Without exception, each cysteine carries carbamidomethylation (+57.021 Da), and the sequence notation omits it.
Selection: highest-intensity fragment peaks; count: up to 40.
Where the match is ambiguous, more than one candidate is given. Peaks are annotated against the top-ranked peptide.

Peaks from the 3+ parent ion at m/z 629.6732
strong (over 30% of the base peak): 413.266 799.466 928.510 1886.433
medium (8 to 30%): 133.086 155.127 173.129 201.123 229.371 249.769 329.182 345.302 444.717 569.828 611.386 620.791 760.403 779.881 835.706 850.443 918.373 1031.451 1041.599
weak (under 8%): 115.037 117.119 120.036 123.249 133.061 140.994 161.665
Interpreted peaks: [(155.127, "y1 +K[+8.0142]"), (611.386, "y5"), (799.466, "y7 +ST"), (928.510, "y8 +E"), (1041.599, "y9 +L"), (201.123, "b2 +TV"), (329.182, "b3 +Q"), (173.129, "a2")]
First choice: TVQLTSSELESTLETLK[+8.0142]
Confidence: high
Calculated monoisotopic mass: 1885.9976 Da; Explained intensity: 43%; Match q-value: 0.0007; Source protein: Leucine-rich PPR motif-containing protein, mitochondrial (LRPPRC, P42704); Location: 656-672; Measured neutral mass: 1885.998 Da

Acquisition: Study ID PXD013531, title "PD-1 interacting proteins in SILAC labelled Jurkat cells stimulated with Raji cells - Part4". Organism(s): Homo sapiens. Recorded for this sample: strain: Jurkat T cells with heavy-labelled Raji B cells; material: PD-1-OST affinity-purified complexes from cell lysate; extract: Strep-Tactin affinity purification. Proteins were cut into peptides with trypsin. Instrument | Orbitrap Fusion Lumos. The peak lists were processed by MaxQuant, which moves fragments of known charge to their 1+ m/z.